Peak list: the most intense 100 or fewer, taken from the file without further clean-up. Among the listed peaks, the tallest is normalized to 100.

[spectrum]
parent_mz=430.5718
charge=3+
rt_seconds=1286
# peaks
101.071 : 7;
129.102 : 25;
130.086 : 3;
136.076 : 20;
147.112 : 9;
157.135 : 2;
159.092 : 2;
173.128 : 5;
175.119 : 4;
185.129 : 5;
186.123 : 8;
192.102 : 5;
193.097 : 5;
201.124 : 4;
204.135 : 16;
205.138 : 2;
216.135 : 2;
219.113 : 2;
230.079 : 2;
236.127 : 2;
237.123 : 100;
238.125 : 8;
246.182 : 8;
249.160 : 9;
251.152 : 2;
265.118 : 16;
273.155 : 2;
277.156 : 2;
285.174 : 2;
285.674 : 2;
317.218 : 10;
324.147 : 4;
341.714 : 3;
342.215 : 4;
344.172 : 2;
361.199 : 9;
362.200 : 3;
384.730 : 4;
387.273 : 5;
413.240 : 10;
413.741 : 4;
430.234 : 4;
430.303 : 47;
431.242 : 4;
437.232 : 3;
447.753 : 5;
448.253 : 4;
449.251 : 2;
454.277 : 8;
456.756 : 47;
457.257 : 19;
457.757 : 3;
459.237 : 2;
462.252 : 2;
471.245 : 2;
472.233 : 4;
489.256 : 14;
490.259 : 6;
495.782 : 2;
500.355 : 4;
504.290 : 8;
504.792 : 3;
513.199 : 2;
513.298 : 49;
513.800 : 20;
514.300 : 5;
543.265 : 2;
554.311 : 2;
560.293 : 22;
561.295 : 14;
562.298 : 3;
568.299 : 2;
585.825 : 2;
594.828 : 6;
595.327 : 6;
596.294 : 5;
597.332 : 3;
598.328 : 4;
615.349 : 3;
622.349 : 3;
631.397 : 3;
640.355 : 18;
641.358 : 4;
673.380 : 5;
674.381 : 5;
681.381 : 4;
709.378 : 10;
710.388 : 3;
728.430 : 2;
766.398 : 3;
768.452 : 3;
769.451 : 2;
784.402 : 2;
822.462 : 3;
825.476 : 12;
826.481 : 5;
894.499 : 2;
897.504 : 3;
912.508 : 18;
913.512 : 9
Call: TYLSGKWHLGK 0.99
Modified residues: none | Calculated monoisotopic mass: 1288.6928 Da | Explained intensity: 65% | Source protein: Sulfatase (Amuc_0565, B2UPC5) | Location: 133-143 | Protein's organism: Akkermansia muciniphila
Annotation: 129.10 = y1-18, 130.09 = y1-17, 136.08 = imm Y, 147.11 = y1, 159.09 = imm W, 173.13 = int. LS-28, 186.12 = y2-18, 201.12 = int. LS, 204.14 = y2, 205.14 = y2 iso1, 237.12 = a2, 238.13 = a2 iso1, 249.16 = int. YL-28, 251.15 = int. HL, 265.12 = b2, 273.16 = int. SGK, 277.16 = int. YL, 317.22 = y3, 324.15 = int. WH, 384.73 = y6(2+), 413.24 = y7(2+), 413.74 = y7(2+) iso1, 437.23 = int. WHL, 447.75 = y8-18(2+), 448.25 = y8-18(2+) iso1, 454.28 = y4, 456.76 = y8(2+), 457.26 = y8(2+) iso1, 457.76 = y8(2+) iso2, 459.24 = int. SGKW, 504.29 = y9-18(2+), 504.79 = y9-18(2+) iso1, 513.30 = y9(2+), 513.80 = y9(2+) iso1, 585.83 = y10-18(2+), 594.83 = y10(2+), 595.33 = y10(2+) iso1, 640.36 = y5, 641.36 = y5 iso1, 768.45 = y6, 769.45 = y6 iso1, 825.48 = y7, 826.48 = y7 iso1, 894.50 = y8-18, 912.51 = y8, 913.51 = y8 iso1
Looks chimeric with: SKIQGTLAQWR (3+, m/z 429.91): 175.12 = y1, 216.14 = b2, 361.20 = y2, 489.26 = y3, 514.30 = b5, 560.29 = y4, 615.35 = b6, 673.38 = y5, 728.43 = b7

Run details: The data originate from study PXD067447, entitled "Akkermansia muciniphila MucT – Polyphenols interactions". Sampled organism(s): Akkermansia muciniphila ATCC BAA-835. The digesting enzyme was trypsin. Instrument used: Orbitrap Exploris 480. Fragmentation used: HCD.